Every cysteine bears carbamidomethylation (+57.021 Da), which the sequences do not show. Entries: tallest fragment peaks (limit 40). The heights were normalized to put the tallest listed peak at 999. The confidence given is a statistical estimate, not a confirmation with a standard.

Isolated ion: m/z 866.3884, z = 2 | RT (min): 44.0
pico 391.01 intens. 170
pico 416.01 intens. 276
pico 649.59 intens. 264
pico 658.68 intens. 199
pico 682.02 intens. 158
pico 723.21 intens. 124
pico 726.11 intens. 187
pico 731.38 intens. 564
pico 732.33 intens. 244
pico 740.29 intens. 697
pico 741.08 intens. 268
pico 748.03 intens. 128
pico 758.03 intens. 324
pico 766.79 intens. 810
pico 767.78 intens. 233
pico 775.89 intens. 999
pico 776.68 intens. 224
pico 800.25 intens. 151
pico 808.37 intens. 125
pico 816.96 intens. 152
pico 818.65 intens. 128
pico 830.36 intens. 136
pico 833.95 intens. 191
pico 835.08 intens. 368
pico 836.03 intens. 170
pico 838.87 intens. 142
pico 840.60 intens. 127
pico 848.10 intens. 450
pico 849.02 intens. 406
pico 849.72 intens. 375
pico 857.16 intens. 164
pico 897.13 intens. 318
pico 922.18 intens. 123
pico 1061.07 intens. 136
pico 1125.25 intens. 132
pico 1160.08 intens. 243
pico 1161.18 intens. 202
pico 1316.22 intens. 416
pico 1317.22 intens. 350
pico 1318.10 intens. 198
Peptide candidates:
  YM(ox)HGAATSPEVGVYAY, 0.99
PTMs: oxidation on M2
Calculated monoisotopic mass: 1730.7610 Da
Error: +0.7 ppm
Intensity explained: 45%
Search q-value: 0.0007
Measured neutral mass: 1730.762 Da
Termini: one end was not made by the enzyme
Marked peaks:
  416.01 y_3
  800.25 y_7
  897.13 y_8
  748.03 b_7
  835.08 b_8
  1061.07 b_10
  1160.08 b_11
  1316.22 b_13
  658.68 b_13²⁺
  740.29 b_14²⁺
  816.96 b_8-H2O
  775.89 b_15²⁺ or y_15-H2O²⁺
  857.16 precursor-H2O²⁺
  836.03 b_8 13C
  1161.18 b_11 13C
  1317.22 b_13 13C

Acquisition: Proteolysis: trypsin. Fragmentation | CID. Fragment m/z values are accurate only to about 0.5.